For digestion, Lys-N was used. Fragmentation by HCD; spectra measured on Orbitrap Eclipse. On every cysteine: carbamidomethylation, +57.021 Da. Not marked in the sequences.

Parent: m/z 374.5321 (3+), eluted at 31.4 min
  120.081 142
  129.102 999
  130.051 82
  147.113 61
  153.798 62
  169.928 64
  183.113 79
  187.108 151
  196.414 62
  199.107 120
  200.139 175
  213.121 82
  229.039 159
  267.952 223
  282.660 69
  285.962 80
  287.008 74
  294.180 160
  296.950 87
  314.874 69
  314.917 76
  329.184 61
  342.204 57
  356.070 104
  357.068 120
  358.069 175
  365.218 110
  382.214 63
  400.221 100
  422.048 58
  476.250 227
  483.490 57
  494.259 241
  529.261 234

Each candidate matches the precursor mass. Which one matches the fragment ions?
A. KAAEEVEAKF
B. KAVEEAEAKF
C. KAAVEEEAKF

Option A. Matched b and y ion counts: 7 for A, 5 for B and 5 for C.

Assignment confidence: very high, 99%
Identified fragments: Imm-F (120.081), y(3)^2+ (183.113), b(2) (200.139), y(2) (294.180), internal-EAK (329.184), y(3) (365.218), b(4)-H2O (382.214), b(4) (400.221), y(4)-H2O (476.250), y(4) (494.259), b(5) (529.261)